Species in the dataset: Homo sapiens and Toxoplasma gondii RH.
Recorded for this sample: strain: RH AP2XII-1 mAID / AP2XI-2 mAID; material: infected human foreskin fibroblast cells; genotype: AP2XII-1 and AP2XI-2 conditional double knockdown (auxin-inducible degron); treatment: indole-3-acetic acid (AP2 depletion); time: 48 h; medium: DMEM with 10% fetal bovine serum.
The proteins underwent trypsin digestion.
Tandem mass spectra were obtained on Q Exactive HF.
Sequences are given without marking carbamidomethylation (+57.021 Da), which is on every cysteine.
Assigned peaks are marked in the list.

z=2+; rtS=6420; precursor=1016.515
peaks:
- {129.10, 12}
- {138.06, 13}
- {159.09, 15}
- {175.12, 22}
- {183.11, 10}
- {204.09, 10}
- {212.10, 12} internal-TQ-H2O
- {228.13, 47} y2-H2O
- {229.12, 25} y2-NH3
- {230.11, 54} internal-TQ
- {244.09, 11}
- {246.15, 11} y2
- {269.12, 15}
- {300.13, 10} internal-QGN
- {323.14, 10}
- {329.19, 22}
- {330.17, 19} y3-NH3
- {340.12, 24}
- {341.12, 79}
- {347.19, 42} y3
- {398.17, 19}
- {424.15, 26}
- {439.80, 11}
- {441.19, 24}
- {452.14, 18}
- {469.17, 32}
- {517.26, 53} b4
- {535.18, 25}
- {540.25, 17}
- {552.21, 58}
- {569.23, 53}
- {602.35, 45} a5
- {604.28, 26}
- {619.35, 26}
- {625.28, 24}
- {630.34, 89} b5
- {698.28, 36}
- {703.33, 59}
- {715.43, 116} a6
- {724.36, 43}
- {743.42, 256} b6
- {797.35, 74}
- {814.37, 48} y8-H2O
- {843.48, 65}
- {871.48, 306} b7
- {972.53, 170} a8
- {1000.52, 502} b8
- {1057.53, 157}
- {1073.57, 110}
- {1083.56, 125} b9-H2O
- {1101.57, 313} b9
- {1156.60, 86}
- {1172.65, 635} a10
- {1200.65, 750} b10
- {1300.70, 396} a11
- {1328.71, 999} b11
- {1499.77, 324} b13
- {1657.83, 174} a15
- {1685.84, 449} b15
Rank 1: RTMQLLQETVQGNGETQV (very high, 99%)
Mods: none
Molecular formula: C83H142N26O31S
Theoretical neutral mass: 2031.0055 Da
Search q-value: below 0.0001
Observed mass: 2031.015 Da
Residues whose order the peaks leave open: R1-Q4, G12-N13, G14-E15, Q17-V18